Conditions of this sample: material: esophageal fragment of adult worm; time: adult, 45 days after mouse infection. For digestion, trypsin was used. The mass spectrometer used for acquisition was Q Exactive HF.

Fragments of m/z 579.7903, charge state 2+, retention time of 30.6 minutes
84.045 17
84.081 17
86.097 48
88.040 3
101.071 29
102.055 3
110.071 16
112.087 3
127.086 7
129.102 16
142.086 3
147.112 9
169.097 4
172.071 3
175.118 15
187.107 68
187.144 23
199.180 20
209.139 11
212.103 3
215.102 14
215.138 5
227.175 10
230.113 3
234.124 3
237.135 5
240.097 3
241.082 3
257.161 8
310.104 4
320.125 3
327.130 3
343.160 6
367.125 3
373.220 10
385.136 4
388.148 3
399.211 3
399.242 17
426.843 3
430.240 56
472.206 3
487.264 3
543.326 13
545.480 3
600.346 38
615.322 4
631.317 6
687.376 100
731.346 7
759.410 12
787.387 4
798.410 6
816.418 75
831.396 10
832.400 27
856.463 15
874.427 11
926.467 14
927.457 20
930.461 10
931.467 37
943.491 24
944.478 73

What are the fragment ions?
84.05: immonium E-H2O, 86.10: immonium L/I, 88.04: a1, 101.07: immonium Q, 102.06: immonium E, 112.09: immonium R-NH3, 175.12: y1, 187.11: a2, 215.10: b2, 343.16: b3, 373.22: y3, 430.24: y4, 472.21: b4, 543.33: y5, 600.35: y6, 687.38: y7, 798.41: y8-H2O, 816.42: y8, 926.47: y9-H2O, 927.46: y9-NH3, 944.48: y9

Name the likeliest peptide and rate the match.
DVQESGLGPTR
Match confidence: confident

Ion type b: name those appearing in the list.
b2, b3 and b4.

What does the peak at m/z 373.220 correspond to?
Peak m/z 373.220 -> y3: the last 3 residues (PTR), charge 1+.